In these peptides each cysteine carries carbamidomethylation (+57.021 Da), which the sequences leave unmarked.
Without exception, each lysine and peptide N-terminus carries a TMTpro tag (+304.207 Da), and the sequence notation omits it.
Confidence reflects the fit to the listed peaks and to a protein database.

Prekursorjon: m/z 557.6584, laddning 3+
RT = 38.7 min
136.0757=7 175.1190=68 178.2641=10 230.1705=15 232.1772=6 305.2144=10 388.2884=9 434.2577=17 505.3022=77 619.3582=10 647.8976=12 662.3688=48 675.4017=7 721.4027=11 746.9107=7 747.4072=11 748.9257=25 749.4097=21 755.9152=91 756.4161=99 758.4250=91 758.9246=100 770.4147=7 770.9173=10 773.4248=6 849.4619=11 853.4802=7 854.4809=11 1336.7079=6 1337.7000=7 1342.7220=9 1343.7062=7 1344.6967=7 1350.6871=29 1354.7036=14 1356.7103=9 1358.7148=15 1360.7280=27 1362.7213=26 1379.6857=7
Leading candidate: ELDSLKSDR
Confidence in the match: 99%
Molecular formula: C59[13C]14H125N15[15N]4O24 | Bond coverage: 4 of 8 | Species: Mus musculus | Precursor neutral mass: 1669.953 Da
Fragment ions: 505.30 -> y6²⁺, 175.12 -> y1, 662.37 -> b3, 748.93 -> b8²⁺, 434.26 -> b1, 647.90 -> b6²⁺, 305.21 -> whole tag, 619.36 -> y8²⁺

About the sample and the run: The sample material stems from Mus musculus. Proteins were subjected to digestion with trypsin. The instrument in this experiment was Orbitrap Fusion Lumos; ions were fragmented by HCD.